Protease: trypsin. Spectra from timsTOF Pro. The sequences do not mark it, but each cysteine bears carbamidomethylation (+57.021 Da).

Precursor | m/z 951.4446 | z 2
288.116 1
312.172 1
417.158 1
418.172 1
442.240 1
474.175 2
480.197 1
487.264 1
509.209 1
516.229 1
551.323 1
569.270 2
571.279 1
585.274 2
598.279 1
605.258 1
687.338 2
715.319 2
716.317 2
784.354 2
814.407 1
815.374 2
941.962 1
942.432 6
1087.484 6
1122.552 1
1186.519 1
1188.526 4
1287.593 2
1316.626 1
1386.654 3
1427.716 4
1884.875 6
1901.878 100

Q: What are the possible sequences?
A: ETGEVVVMNQVMHDGTR
Conf.: 0.99
Could also be: -

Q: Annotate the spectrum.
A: 288.12 b3, 417.16 b4, 516.23 b5, 585.27 y5, 716.32 y6, 815.37 y7, 942.43 prec-H2O++, 1188.53 y10, 1287.59 y11, 1386.65 y12, 1901.88 prec